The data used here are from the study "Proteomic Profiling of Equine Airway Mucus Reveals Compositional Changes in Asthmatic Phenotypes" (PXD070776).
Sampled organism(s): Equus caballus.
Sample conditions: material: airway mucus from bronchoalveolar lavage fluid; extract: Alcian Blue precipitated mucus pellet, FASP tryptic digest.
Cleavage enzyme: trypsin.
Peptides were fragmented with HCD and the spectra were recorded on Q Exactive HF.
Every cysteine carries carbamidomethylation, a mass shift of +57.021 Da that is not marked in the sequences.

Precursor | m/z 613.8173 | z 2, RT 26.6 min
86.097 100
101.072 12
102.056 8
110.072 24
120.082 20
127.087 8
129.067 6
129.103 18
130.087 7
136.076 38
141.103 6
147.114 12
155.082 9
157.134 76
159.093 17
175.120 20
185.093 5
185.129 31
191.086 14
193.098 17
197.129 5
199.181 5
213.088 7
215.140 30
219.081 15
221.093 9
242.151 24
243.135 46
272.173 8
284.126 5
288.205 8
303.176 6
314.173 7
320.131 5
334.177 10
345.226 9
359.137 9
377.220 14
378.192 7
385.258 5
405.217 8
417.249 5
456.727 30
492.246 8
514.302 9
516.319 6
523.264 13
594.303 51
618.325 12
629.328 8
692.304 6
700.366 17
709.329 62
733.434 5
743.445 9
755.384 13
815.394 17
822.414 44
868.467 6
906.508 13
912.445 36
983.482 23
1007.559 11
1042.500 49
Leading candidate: AIGYLN[Deamidated]AGYQR, 0.99
Mods: deamidation on N6
Calculated monoisotopic mass: 1225.6091 Da
Precursor error: +8.9 ppm
Share of listed intensity explained: 52%
Backbone bonds with an ion: 8 of 10
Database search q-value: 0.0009
Protein: Alpha-2-macroglobulin (A2M, F6QAD8)
Residues: 999-1009
Protein's organism: Equus caballus
Measured neutral mass: 1225.620 Da
Residues whose order the peaks leave open: A1-I2, G8-Y9
Fragment assignments: 86.097 = imm(L/I), 157.134 = a2, 709.329 = y6, 594.303 = y5, 1042.500 = y9, 822.414 = y7, 136.076 = imm(Y), 185.129 = b2, 242.151 = b3, 175.120 = y1, 193.098 = int GY-CO, 377.220 = a4, 523.264 = y4, 101.072 = imm(Q), 334.177 = int IGY, 221.093 = int GY, 405.217 = b4, 129.067 = int AG, 692.304 = y6-NH3, 303.176 = y2